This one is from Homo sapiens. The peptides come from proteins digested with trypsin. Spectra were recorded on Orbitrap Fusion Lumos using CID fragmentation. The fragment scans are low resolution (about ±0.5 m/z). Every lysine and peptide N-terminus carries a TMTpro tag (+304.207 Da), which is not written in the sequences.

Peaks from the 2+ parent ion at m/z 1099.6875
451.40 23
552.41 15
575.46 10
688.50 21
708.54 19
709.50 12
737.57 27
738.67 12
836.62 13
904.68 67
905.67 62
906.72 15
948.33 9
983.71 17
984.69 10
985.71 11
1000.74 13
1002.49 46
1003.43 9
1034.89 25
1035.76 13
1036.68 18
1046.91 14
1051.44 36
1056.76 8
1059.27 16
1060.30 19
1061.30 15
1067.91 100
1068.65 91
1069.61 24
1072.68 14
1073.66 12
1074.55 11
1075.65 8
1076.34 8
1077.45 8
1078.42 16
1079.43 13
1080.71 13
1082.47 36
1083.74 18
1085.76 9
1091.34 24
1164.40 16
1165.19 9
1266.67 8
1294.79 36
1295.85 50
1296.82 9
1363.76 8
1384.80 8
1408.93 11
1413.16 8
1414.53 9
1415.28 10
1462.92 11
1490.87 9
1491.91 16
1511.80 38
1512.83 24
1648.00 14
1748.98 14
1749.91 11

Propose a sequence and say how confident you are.
KVFDPVPVGVTK [firm]

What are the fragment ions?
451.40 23 y1+
552.41 15 y2+
575.46 10 ?
688.50 21 ?
708.54 19 y4+
709.50 12 ?
737.57 27 b1+
738.67 12 b1+ isotope
836.62 13 b2+
904.68 67 y6+
905.67 62 ?
906.72 15 ?
948.33 9 ?
983.71 17 b3+
984.69 10 b3+ isotope
985.71 11 y7-H2O+
1000.74 13 ?
1002.49 46 ?
1003.43 9 ?
1034.89 25 ?
1035.76 13 ?
1036.68 18 ?
1046.91 14 ?
1051.44 36 ?
1056.76 8 ?
1059.27 16 ?
1060.30 19 ?
1061.30 15 ?
1067.91 100 ?
1068.65 91 ?
1069.61 24 ?
1072.68 14 ?
1073.66 12 ?
1074.55 11 ?
1075.65 8 ?
1076.34 8 ?
1077.45 8 ?
1078.42 16 ?
1079.43 13 ?
1080.71 13 b4-H2O+
1082.47 36 ?
1083.74 18 y8-NH3+
1085.76 9 ?
1091.34 24 ?
1164.40 16 ?
1165.19 9 ?
1266.67 8 ?
1294.79 36 b6+
1295.85 50 ?
1296.82 9 ?
1363.76 8 ?
1384.80 8 ?
1408.93 11 ?
1413.16 8 ?
1414.53 9 ?
1415.28 10 ?
1462.92 11 ?
1490.87 9 b8+
1491.91 16 ?
1511.80 38 ?
1512.83 24 ?
1648.00 14 ?
1748.98 14 ?
1749.91 11 ?

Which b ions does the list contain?
b1, b2, b3, b6 and b8.

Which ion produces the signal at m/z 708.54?
At m/z 708.54: y4+, corresponding to the last 4 residues (GVTK), charge 1+.

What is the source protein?
ATP-dependent RNA helicase A (DHX9, Q08211), residues 697 to 708.